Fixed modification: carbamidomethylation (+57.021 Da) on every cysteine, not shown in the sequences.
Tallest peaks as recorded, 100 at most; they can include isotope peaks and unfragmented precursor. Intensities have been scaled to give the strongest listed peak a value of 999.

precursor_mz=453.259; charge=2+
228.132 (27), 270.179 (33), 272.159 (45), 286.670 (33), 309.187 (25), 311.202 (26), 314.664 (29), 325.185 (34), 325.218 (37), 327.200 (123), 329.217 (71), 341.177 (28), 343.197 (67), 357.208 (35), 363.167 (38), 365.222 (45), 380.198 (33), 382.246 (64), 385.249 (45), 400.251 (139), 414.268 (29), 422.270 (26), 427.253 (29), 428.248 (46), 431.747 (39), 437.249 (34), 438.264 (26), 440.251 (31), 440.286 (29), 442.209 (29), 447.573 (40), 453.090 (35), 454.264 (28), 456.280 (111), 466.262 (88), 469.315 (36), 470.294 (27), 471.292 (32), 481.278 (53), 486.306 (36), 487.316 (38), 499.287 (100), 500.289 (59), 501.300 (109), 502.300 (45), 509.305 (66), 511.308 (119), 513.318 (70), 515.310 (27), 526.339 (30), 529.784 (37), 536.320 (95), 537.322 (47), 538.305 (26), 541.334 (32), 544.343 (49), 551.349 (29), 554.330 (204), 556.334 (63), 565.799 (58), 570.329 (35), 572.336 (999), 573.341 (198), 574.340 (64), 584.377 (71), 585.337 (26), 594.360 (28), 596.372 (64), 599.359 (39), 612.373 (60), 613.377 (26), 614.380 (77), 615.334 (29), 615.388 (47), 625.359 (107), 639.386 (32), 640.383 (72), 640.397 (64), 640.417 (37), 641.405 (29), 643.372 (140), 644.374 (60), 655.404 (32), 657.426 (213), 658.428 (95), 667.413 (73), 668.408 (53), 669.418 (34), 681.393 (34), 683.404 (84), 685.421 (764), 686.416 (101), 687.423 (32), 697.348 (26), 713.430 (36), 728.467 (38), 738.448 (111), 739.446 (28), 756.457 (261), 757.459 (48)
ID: TKVATAIAM
Probability correct: 95%
PTMs: none; Formula: C39H72N10O12S; Bonds covered: 6 of 8; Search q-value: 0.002; Protein's organism: Mycobacterium phage; Measured neutral mass: 904.503 Da; Order taken from the database: T1-V3
Ion assignments: 272.16 [internal-VAT]; 286.67 [b6++]; 329.22 [b3]; 343.20 [internal-VATA]; 382.25 [b4-H2O]; 400.25 [b4]; 501.30 [b5]; 502.30 [b5 iso1]; 544.34 [a6]; 554.33 [b6-H2O]; 572.34 [b6]; 573.34 [b6 iso1]; 574.34 [b6 iso2]; 657.43 [a7]; 658.43 [a7 iso1]; 667.41 [b7-H2O]; 685.42 [b7]; 728.47 [a8]; 738.45 [b8-H2O]; 739.45 [b8-H2O iso1]; 756.46 [b8]; 757.46 [b8 iso1]

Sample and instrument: The origin of the sample is Mycobacterium phage Bxb1. Highly purified mycobacteriophage Bxb1 particles were digested to identify the proteins associated with the phage particle. A single run of purified phage particles was analysed. Recorded for this sample: material: purified phage particles; extract: SDS lysate, S-trap tryptic digest. Proteins were digested with trypsin. Instrument | timsTOF Pro 2.